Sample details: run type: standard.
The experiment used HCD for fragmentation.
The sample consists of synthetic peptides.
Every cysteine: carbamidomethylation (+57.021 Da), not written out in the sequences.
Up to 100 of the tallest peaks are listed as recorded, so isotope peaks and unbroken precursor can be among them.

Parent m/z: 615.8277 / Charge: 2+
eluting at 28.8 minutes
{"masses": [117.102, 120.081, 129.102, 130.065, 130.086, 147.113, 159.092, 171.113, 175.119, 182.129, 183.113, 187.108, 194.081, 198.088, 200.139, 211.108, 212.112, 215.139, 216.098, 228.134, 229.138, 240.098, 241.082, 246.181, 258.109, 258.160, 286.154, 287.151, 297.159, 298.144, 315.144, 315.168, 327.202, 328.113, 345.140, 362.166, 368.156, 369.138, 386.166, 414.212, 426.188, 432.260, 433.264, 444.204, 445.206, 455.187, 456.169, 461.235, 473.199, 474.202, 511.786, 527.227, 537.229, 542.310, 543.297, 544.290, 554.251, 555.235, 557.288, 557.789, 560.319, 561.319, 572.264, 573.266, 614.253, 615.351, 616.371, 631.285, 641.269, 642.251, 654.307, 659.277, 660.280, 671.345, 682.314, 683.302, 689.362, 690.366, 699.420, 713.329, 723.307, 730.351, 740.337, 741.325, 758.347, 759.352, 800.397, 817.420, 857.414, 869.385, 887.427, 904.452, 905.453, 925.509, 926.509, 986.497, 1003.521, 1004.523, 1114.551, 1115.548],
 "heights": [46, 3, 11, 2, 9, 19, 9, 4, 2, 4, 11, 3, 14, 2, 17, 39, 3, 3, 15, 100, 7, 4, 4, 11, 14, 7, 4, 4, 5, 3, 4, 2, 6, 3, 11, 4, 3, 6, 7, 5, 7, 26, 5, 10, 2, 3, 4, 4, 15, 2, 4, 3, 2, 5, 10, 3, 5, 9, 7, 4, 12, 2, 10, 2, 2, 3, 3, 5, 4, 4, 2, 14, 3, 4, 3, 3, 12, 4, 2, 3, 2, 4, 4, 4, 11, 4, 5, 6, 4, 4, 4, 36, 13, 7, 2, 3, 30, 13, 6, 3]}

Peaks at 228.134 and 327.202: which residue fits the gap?
Gap: 99.068 | Match: valine (V) | Residue mass: 99.068

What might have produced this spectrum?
{"VQVSQEQWVK": "almost certain, 99%"}

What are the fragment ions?
129.102 y1-H2O, 130.086 y1-NH3, 147.113 y1, 159.092 immonium W, 187.108 internal-VS, 198.088 internal-SQ-H2O, 200.139 a2, 211.108 b2-NH3, 212.112 b2-NH3 13C, 216.098 internal-SQ, 228.134 b2, 229.138 b2 13C, 240.098 internal-QE-H2O, 246.181 y2, 258.109 internal-QE, 258.160 internal-WV-CO, 286.154 internal-WV, 287.151 internal-QW-CO, 315.144 internal-QW, 315.168 internal-QVS, 327.202 b3, 345.140 internal-SQE, 368.156 internal-QEQ-H2O, 386.166 internal-QEQ, 414.212 internal-QWV, 432.260 y3, 433.264 y3 13C, 473.199 internal-SQEQ, 474.202 internal-SQEQ 13C, 542.310 y4-H2O, 543.297 y4-NH3, 557.288 y9-H2O++, 557.789 y9-H2O++ 13C, 560.319 y4, 561.319 y4 13C, 654.307 b6-NH3, 689.362 y5, 690.366 y5 13C, 800.397 y6-NH3, 817.420 y6, 887.427 y7-NH3, 904.452 y7, 905.453 y7 13C, 986.497 y8-NH3, 1003.521 y8, 1004.523 y8 13C, 1114.551 y9-NH3, 1115.548 y9-NH3 13C

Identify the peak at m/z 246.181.
Identity of m/z 246.181: y2 - the last 2 residues (VK), charge 1+.